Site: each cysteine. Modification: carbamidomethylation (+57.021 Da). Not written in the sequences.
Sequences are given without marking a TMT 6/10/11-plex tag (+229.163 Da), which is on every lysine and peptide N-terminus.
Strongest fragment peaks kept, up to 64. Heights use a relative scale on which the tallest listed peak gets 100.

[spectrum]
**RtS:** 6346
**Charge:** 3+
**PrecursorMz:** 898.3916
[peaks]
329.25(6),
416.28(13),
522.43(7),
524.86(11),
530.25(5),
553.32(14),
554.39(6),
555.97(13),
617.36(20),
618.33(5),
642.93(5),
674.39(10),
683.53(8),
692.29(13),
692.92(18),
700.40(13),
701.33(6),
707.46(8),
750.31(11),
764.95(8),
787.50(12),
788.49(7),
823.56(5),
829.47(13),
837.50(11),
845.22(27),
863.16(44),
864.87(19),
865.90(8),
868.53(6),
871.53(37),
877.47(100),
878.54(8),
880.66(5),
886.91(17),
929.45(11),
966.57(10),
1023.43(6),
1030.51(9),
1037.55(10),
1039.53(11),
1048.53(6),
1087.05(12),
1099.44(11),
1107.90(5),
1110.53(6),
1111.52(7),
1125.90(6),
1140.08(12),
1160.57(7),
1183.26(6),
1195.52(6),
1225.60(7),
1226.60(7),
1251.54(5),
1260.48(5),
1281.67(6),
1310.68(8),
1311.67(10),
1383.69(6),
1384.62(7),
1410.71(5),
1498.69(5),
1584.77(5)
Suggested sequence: NSADGLNM[Oxidation]FDGTDSCYFHSGPR (prob. 99%)
Modified residues: oxidation on M8 | Chemical formula: C110[13C]4H166N31[15N]O40S2 | Monoisotopic mass: 2692.1485 Da | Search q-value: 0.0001 | Protein: 1,4-alpha-glucan-branching enzyme (GBE1, Q04446) | Organism: Homo sapiens
Annotated peaks:
y(3) 329.25
y(4) 416.28
b(8)²⁺ 524.86
y(5) 553.32
y(5) isotope 554.39
y(9)²⁺ 555.97
b(4) 617.36
b(4) isotope 618.33
b(5) 674.39
y(12)-H2O²⁺ 683.53
y(12)²⁺ 692.29
y(6) 700.40
y(6) isotope 701.33
b(6) 787.50
b(6) isotope 788.49
y(14)²⁺ 823.56
y(8) 1023.43
b(8) 1048.53
y(9) 1110.53
b(19)²⁺ 1183.26
b(9) 1195.52
y(10) 1225.60
y(10) isotope 1226.60
b(10) 1310.68
y(12) 1383.69
y(13) 1498.69

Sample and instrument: The sample comes from Homo sapiens. The study develops small-molecule molecular glues that reprogram the CRL4-CRBN E3 ligase to degrade the Treg transcription factor Helios. Global proteomics in Jurkat cells treated with DMSO (triplicate) or 1 µM of compound ALV1 or ALV2 for 4 hours assesses degradation selectivity, with all conditions multiplexed in one TMT 11-plex pool analysed as 24 fractions. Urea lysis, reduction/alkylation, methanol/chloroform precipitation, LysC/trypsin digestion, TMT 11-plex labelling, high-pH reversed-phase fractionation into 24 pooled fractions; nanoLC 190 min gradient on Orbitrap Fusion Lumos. Experimental condition: run type: fraction series; strain: Jurkat; material: cells; health: T-cell acute lymphoblastic leukemia cell line; time: 4 hours; tmt channels: vehicle (DMSO) x3, ALV1 1 µM, ALV2 1 µM; fraction: 11. The protease here was trypsin. The instrument was Orbitrap Fusion Lumos, and the fragmentation method was CID. Expect fragment mass errors of up to 0.5 m/z.